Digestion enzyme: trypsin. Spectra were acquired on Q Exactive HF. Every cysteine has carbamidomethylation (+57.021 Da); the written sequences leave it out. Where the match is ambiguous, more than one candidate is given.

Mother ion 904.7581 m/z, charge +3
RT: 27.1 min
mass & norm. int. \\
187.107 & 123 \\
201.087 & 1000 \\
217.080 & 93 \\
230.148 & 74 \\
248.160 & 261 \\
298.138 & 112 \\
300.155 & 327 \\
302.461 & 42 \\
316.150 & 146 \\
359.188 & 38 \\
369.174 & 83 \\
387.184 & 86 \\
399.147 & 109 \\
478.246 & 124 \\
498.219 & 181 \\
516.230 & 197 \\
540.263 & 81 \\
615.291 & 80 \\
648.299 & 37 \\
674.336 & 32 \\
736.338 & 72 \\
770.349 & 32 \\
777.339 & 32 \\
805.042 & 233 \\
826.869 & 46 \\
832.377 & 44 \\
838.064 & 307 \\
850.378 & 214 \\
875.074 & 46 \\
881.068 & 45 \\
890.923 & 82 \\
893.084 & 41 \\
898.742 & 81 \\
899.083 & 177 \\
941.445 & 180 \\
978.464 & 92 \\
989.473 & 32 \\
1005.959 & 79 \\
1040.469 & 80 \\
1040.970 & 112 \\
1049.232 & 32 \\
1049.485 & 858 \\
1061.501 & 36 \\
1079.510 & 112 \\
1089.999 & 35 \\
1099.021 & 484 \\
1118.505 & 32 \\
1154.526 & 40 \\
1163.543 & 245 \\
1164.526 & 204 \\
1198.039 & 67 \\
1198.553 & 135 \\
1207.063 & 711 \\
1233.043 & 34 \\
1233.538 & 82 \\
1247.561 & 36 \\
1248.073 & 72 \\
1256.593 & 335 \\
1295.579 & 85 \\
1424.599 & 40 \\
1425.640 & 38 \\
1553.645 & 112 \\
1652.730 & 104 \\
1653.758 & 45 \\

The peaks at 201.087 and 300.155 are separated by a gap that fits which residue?
Subtraction gives 99.068, which matches the residue mass of valine (V) (99.068).

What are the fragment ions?
248.160 y(2), 478.246 y(4), 736.338 y(6), 850.378 y(7), 978.464 y(8), 1079.510 y(9), 540.263 y(9) 2+, 1295.579 y(11), 648.299 y(11) 2+, 777.339 y(13) 2+, 1652.730 y(14), 826.869 y(14) 2+, 890.923 y(15) 2+, 941.445 y(16) 2+, 1005.959 y(17) 2+, 1049.485 y(18) 2+, 1099.021 y(19) 2+, 1163.543 y(20) 2+, 1207.063 y(21) 2+, 805.042 y(21) 3+, 1256.593 y(22) 2+, 838.064 y(22) 3+, 201.087 b(2), 300.155 b(3), 387.184 b(4), 516.230 b(5), 615.291 b(6), 1233.043 b(22) 2+, 230.148 y(2)-H2O, 359.188 y(3)-H2O, 832.377 y(7)-H2O, 1061.501 y(9)-H2O, 1040.469 y(18)-H2O 2+, 1040.970 y(18)-NH3 2+, 1089.999 y(19)-H2O 2+, 1154.526 y(20)-H2O 2+, 1198.039 y(21)-H2O 2+, 1198.553 y(21)-NH3 2+, 1248.073 y(22)-NH3 2+, 369.174 b(4)-H2O, 498.219 b(5)-H2O, 898.742 precursor-H2O 3+, 899.083 precursor-NH3 3+, 187.107 internal VS, 217.080 internal SE, 298.138 internal EVS-H2O, 316.150 internal EVS, 1233.538 b(22) 2+ M+1

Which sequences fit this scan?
{"AEVSEVSETKVEESETKNEETETK": "99%"}